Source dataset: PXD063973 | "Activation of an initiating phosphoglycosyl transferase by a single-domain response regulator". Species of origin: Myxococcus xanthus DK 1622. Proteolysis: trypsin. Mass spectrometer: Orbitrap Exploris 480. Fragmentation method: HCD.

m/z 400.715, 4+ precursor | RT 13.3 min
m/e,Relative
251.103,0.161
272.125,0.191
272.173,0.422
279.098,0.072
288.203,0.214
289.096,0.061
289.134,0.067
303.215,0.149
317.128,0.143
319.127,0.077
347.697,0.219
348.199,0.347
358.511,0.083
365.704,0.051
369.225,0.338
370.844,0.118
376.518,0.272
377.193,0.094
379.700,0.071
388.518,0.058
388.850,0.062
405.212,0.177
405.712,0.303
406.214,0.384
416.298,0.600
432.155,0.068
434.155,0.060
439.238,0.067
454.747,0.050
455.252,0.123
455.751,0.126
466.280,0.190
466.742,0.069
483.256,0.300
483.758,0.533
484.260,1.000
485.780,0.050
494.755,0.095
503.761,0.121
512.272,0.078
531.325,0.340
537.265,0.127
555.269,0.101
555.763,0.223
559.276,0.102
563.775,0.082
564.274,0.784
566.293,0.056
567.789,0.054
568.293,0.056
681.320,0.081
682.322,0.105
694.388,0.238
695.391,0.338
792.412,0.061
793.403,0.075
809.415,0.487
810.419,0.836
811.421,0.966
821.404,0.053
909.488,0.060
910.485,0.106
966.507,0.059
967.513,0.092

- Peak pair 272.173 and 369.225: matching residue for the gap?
  Taking the difference yields 97.052, in agreement with proline (P), residue mass 97.053.

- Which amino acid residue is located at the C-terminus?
  Residue: arginine (R).

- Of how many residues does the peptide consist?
  Residue count: 13.

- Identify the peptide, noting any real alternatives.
  LLHEQHFTQPPPR [almost certain, 99%]

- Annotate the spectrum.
  y2 at 272.173, y3 at 369.225, y4 at 466.280, y6 at 695.391, y6^2 at 348.199, b6^2 at 379.700, b8^2 at 503.761, b9^2 at 567.789, b8-H2O^2 at 494.755, b9-NH3^2 at 559.276, b9^2 isotope at 568.293
Probably co-isolated: AC(cam)GVDYDIRK/3 at m/z 399.53, with b3 at 289.096, y2 at 303.215, y3 at 416.298, y4 at 531.325, y5 at 694.388, y6 at 809.415